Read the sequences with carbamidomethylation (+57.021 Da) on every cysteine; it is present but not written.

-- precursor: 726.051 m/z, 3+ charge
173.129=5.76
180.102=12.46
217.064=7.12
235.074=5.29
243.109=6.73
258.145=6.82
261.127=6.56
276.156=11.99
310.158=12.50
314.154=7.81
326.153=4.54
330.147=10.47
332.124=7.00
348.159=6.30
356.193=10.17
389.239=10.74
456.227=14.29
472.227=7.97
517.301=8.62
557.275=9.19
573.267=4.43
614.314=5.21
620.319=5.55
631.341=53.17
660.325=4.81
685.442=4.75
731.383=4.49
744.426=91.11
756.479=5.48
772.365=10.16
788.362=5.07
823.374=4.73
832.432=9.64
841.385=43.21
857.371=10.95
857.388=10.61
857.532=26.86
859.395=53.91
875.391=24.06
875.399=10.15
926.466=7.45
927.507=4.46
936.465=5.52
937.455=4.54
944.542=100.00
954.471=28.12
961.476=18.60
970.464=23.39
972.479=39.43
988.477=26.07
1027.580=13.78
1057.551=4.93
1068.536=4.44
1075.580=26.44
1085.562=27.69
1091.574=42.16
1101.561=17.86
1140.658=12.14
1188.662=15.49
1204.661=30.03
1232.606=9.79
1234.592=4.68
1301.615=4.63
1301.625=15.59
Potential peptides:
  TK[Biotin]TTNSILM[Oxidation]SLINQLEK - 85%
Modified residues: biotinylation on K2 and oxidation on M9; Formula: C93H162N24O31S2; Calculated monoisotopic mass: 2175.1279 Da; Bond coverage: 13 of 16; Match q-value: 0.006
Peak labels: internal M[Oxidation]S-H2O (217.064), internal M[Oxidation]S (235.074), internal NQ (243.109), y2-H2O (258.145), internal LM[Oxidation] (261.127), y2 (276.156), internal LM[Oxidation]S-H2O (330.147), internal LM[Oxidation]S (348.159), internal INQ (356.193), y3 (389.239), b2 (456.227), y4 (517.301), b3 (557.275), y5-NH3 (614.314), y5 (631.341), b10 2+ (660.325), y6 (744.426), b5 (772.365), b6-H2O (841.385), b6 (859.395), y8-NH3 (927.507), y8 (944.542), b7-H2O (954.471), b7 (972.479), y9-CH4SO (1027.580), b8-NH3 (1068.536), b8 (1085.562), y9 (1091.574), y10-CH4SO (1140.658), y10 (1204.661), b9 (1232.606), b10-H2O (1301.625)

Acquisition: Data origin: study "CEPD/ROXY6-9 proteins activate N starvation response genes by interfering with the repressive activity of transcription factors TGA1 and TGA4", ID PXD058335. Species sampled: Arabidopsis thaliana. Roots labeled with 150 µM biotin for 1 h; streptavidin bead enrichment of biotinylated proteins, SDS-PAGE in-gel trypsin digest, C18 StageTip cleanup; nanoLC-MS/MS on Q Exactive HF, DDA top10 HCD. Experimental condition: strain: Col-0; material: root; treatment: biotin 150 µM, 1 h; extract: streptavidin pull-down of biotinylated proteins. The enzyme used for digestion was trypsin. Instrument for these spectra: Q Exactive HF. Processing: isotope clusters collapsed and converted to charge 1; other peaks left as measured.